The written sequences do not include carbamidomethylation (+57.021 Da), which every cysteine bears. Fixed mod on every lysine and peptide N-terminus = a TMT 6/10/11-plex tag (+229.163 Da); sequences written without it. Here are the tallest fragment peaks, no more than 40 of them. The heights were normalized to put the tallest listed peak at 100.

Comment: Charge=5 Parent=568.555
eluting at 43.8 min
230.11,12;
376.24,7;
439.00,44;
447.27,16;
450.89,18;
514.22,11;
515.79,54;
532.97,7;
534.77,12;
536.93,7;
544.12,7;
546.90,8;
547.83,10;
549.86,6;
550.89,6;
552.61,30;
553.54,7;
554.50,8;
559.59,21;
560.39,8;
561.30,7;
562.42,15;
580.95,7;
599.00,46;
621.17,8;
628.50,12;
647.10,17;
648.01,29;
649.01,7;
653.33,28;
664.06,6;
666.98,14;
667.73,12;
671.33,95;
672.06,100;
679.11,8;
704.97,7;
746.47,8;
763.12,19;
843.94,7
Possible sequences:
1) VTIKPAPETE[Methyl]KRPQDAK - 0.40
2) VTIKPAPETEKR[Methyl]PQDAK - 0.30
3) VTIKPAPE[Methyl]TEKRPQDAK - 0.10
4) VTIKPAPETEKRPQD[Methyl]AK - 0.05
The site of the modification is ambiguous.
Protein: Complement C3 (C3, P01024); Taxon: Homo sapiens; Precursor neutral mass: 2837.739 Da
Fragment assignments (best match):
- 376.24: y1+
- 447.27: y2+
- 450.89: b4++
- 515.79: y9+++
- 534.77: b6++
- 562.42: y3+
- 647.10: y13+++
- 648.01: b8++

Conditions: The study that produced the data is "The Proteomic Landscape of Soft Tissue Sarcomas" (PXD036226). Sampled organism(s): Homo sapiens. Proteins were subjected to digestion with trypsin. How were the spectra acquired? On Orbitrap Fusion Lumos, using CID. Fragment tolerance: 0.5 m/z.